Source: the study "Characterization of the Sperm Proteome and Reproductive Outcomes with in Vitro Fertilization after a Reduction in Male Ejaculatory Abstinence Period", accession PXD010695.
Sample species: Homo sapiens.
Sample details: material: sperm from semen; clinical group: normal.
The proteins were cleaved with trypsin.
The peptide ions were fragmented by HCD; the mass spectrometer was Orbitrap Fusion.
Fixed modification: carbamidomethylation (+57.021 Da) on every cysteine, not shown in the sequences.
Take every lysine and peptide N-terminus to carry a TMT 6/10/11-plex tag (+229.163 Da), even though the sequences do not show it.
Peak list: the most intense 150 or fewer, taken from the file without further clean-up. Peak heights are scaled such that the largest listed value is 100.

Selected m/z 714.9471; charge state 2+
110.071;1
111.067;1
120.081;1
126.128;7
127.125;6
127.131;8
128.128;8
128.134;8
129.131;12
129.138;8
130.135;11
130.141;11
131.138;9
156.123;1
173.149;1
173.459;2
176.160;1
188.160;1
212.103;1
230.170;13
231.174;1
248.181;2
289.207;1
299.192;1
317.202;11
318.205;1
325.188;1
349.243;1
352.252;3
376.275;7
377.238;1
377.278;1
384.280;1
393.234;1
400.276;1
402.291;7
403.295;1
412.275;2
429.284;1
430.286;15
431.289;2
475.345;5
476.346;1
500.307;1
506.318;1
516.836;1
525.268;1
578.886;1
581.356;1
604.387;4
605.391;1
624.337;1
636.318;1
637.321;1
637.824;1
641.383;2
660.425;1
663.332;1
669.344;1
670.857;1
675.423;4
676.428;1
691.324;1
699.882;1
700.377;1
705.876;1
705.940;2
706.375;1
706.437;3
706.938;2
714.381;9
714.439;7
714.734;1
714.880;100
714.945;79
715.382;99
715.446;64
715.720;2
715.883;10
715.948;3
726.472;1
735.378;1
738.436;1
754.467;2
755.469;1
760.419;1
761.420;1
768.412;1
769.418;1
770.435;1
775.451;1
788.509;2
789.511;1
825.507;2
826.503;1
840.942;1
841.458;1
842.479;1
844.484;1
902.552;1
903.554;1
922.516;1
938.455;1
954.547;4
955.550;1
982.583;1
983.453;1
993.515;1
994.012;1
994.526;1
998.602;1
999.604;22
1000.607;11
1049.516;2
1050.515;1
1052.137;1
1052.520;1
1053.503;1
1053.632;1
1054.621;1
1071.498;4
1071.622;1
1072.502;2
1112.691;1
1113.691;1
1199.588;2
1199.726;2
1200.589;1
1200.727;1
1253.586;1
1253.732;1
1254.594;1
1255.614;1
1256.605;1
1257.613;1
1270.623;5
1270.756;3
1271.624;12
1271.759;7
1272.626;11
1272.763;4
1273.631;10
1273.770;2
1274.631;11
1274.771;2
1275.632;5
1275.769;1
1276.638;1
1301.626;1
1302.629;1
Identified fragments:
  126.128 reporter
  127.125 reporter
  127.131 reporter
  128.128 reporter
  128.134 reporter
  129.131 reporter
  129.138 reporter
  130.135 reporter
  130.141 reporter
  131.138 reporter
  212.103 PN internal
  230.170 cleaved tag
  231.174 cleaved tag 13C
  289.207 a1+
  317.202 b1+
  318.205 b1+ 13C
  325.188 IPN internal
  376.275 y1+
  377.278 y1+ 13C
  402.291 a2+
  403.295 a2+ 13C
  412.275 b2-H2O+
  430.286 b2+
  431.289 b2+ 13C
  475.345 y2+
  476.346 y2+ 13C
  500.307 y7++
  525.268 PNLAE internal
  604.387 y3+
  605.391 y3+ 13C
  624.337 PNLAEV internal
  641.383 b4+
  675.423 y4+
  676.428 y4+ 13C
  705.940 parent-H2O++
  706.437 parent-NH3++
  706.938 parent-NH3++ 13C
  714.945 parent++
  715.446 parent++ 13C
  715.948 parent++ 13C2
  726.472 a5+
  754.467 b5+
  755.469 b5+ 13C
  788.509 y5+
  789.511 y5+ 13C
  825.507 b6+
  902.552 y6+
  903.554 y6+ 13C
  954.547 b7+
  955.550 b7+ 13C
  982.583 y7-NH3+
  999.604 y7+
  1000.607 y7+ 13C
  1112.691 y8+
  1113.691 y8+ 13C
Putative peptide: SIPNLAEVK
Match probability: 99%
Other candidates: none close
Elemental formula: C59[13C]8H115N13[15N]2O18
Mass error: +3.0 ppm
Intensity explained: 50%
Backbone bonds with an ion: 8 of 8
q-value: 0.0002
From protein: Protein deacetylase HDAC6 (HDAC6, Q9UBN7)
Organism: Homo sapiens
Precursor neutral mass: 1427.880 Da
Residues whose order the peaks leave open: none